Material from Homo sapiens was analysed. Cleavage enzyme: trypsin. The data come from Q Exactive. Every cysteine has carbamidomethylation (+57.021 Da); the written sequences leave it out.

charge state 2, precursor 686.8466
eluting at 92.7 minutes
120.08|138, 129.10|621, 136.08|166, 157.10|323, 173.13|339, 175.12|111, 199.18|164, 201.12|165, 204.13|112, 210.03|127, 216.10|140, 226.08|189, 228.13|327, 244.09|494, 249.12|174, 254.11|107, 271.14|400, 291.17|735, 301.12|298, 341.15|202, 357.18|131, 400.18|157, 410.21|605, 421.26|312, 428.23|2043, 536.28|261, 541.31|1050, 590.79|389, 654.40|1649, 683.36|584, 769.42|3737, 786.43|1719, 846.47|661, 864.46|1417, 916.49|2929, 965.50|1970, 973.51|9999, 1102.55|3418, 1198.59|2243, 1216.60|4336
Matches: {"[+43.0058]-INEGFDLLHSGK": "80%"}
Fragment matches: 120.08 (imm(F)); 129.10 (a1); 157.10 (b1); 204.13 (y2); 216.10 (internal-NE-28); 226.08 (internal-NE-18); 244.09 (internal-NE); 254.11 (b2-17); 271.14 (b2); 291.17 (y3); 301.12 (internal-NEG); 400.18 (b3); 410.21 (y4-18); 428.23 (y4); 541.31 (y5); 654.40 (y6); 769.42 (y7); 916.49 (y8); 973.51 (y9); 1102.55 (y10); 1198.59 (y11-18); 1216.60 (y11)